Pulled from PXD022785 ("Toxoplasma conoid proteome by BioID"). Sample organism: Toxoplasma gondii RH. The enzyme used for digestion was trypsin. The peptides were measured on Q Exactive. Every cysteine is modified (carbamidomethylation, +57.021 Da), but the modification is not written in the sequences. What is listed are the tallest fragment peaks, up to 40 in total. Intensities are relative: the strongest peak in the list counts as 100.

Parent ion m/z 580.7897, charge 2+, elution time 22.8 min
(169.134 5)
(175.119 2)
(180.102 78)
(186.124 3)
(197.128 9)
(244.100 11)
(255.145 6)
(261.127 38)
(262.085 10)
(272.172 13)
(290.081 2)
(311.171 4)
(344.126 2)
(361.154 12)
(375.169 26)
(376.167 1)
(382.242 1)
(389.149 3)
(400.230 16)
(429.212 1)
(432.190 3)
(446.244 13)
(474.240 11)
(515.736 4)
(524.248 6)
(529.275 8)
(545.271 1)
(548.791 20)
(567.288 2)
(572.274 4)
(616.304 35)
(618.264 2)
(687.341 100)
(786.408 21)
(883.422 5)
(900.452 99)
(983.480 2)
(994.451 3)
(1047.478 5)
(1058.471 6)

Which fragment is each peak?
{"y1": 175.119, "y2": 272.172, "y4": 400.230, "y5": 529.275, "y6": 616.304, "y7": 687.341, "y8": 786.408, "y9": 900.452, "y10": 1047.478, "y10^2": 524.248, "b2": 261.127, "b3": 375.169, "b4": 474.240, "b5": 545.271, "y2-NH3": 255.145, "y9-NH3": 883.422, "y10-NH3^2": 515.736, "b2-CH4SO": 197.128, "b3-CH4SO": 311.171, "a4": 446.244, "prec-CH4SO^2": 548.791, "prec-NH3^2": 572.274, "internal M(ox)N": 262.085, "internal M(ox)NV": 361.154, "internal M(ox)NVA": 432.190}

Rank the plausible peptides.
IM(ox)NVASEGAPR
Conf.: 0.99
Other candidates: none in contention

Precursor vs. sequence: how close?
The theoretical m/z is 580.7901, which gives an error of -0.6 ppm.

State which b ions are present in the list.
b2, b3, b4 and b5.

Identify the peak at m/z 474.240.
Assignment for m/z 474.240: b4, i.e. the first 4 residues (IMNV), charge 1+.